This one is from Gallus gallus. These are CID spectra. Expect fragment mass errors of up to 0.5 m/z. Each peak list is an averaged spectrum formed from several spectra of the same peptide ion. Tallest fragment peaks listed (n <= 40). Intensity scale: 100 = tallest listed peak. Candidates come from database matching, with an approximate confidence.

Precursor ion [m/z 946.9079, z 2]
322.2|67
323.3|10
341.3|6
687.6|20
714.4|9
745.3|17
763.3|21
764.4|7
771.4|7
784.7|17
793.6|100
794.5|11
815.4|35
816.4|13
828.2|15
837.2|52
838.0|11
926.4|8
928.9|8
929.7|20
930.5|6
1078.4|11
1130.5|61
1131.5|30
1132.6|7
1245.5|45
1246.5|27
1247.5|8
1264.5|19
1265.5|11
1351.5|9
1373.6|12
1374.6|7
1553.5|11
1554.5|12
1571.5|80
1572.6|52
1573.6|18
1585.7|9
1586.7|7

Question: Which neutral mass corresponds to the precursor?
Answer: M = (m/z − 1.00728) × 2 = 1891.801 Da.

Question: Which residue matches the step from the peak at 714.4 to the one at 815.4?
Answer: The difference is 101.0, which corresponds to threonine (T), residue mass 101.0.

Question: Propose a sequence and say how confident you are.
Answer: GYSPDKDWETNYDFR
Confidence: 99%
Alternatives: none in contention

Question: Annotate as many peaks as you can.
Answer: 322.2: y2, 687.6: y10²⁺, 714.4: y5, 745.3: b7-H2O, 763.3: b7, 764.4: b7 iso1, 793.6: y12²⁺, 815.4: y6, 816.4: y6 iso1, 837.2: y13²⁺, 926.4: y7-H2O, 1078.4: b9, 1130.5: y8, 1131.5: y8 iso1, 1245.5: y9, 1246.5: y9 iso1, 1373.6: y10, 1374.6: y10 iso1, 1553.5: b13-H2O, 1554.5: b13-NH3, 1571.5: b13, 1572.6: b13 iso1, 1585.7: y12, 1586.7: y12 iso1

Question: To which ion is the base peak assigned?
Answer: The m/z 793.6 peak is y12²⁺, meaning the last 12 residues (PDKDWETNYDFR), charge 2+.

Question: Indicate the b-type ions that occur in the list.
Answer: b7, b9 and b13.